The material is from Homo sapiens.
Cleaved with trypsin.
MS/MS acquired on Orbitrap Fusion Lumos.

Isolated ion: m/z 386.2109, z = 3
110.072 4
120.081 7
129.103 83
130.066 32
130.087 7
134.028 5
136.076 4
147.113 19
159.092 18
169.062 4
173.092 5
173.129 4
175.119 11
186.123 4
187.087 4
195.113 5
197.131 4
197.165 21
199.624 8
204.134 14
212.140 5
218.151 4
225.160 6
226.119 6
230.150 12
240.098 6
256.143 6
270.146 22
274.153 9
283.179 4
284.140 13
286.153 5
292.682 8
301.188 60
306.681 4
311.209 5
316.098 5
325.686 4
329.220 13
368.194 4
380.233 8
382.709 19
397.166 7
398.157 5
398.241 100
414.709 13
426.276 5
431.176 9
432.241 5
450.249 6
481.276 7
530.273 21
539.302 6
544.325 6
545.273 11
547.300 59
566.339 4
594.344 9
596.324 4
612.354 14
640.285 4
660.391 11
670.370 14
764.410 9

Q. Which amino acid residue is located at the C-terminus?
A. That is lysine (K).

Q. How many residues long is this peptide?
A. Number of residues: 10.

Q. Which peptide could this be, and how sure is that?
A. TKVPWM(ox)PPGK, probability 0.99

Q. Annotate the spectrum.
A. y4 = 398.241 | y1-H2O = 129.103 | y3 = 301.188 | y1 = 147.113 | y7-CH4SO^2 = 382.709 | immonium W = 159.092 | y2 = 204.134 | b5 = 612.354 | b3 = 329.220 | y7^2 = 414.709 | b2 = 230.150 | y5 = 545.273 | internal PWM(ox) = 431.176 | y7-CH4SO = 764.410 | b5-H2O = 594.344 | y4-H2O = 380.233 | y4^2 = 199.624 | y1-NH3 = 130.087 | y5-CH4SO = 481.276 | b3-H2O = 311.209 | b2-H2O = 212.140 | b4 = 426.276 | y3-H2O = 283.179 | b5^2 = 306.681 | y2-H2O = 186.123

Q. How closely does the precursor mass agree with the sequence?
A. Compared with the calculated m/z (386.2110), the error amounts to -0.2 ppm.

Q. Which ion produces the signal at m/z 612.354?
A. m/z: 612.354 | Ion: b5 | Description: the first 5 residues (TKVPW), charge 1+

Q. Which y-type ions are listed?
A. y1, y2, y3, y4, y5 and y7.